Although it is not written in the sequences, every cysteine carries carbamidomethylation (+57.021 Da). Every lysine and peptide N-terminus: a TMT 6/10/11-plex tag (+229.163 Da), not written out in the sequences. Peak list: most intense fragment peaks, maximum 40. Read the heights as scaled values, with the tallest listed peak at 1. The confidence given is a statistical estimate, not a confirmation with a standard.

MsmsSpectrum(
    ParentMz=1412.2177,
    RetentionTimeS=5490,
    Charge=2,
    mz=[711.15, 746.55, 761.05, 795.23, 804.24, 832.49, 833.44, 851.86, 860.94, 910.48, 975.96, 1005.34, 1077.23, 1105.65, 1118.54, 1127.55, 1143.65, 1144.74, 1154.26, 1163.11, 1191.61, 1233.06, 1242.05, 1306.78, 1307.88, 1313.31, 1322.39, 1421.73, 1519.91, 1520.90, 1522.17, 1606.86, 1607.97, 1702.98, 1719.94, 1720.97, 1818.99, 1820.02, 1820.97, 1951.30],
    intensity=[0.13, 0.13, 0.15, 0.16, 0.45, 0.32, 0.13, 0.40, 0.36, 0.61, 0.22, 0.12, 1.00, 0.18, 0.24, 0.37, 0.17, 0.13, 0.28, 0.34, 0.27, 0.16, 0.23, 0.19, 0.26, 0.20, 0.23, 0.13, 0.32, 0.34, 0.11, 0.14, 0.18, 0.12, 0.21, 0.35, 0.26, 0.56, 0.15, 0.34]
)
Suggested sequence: STGKPTLYNVSLVMSDTAGTCY, very high
Elemental formula: C117[13C]8H201N27[15N]2O40S2
Theoretical neutral mass: 2822.4236 Da
Precursor error: -1.0 ppm
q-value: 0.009
Protein's organism: Homo sapiens
Neutral mass: 2822.421 Da
Order not shown by the fragments: S1-K4, P5-L7, N9-V10, M14-T17, G19-Y22
Fragment ions:
1005.34 y9
832.49 b4
1143.65 b7
1306.78 b8
1519.91 b10
1606.86 b11
804.24 b11²⁺
1719.94 b12
860.94 b12²⁺
1818.99 b13
910.48 b13²⁺
1127.55 b17²⁺
1163.11 b18²⁺
1702.98 b12-NH3
833.44 b4 iso1
1144.74 b7 iso1
1520.90 b10 iso1

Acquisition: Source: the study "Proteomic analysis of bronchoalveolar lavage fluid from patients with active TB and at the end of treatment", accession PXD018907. The sample was sourced from Homo sapiens. Exploratory study of the host proteome in bronchoalveolar lavage fluid supernatant from tuberculosis patients, comparing active pretreatment TB cases with clinically cured patients at the end of standard 6-month therapy (one of whom later relapsed). All ten patient samples were multiplexed in a single TMT 10-plex set and fractionated into 10 fractions before LC-MS. BALF supernatant filtered, concentrated, albumin/IgG depleted, acetone precipitated, FASP trypsin digestion, TMT 10-plex labelling, pooled, C18 StageTip high-pH fractionation (10 fractions); nanoLC C18, Orbitrap Fusion Lumos, positive DDA SPS-MS3. Experimental condition: material: bronchoalveolar lavage fluid supernatant; mixed groups: active TB pretreatment and end of treatment in one TMT set; extract: albumin and IgG depleted, C18 StageTip fractionated peptides; fraction: fraction 7. enzyme=trypsin. Acquired on Orbitrap Fusion Lumos with CID. Fragments were measured at unit resolution, so match them within 0.5 m/z.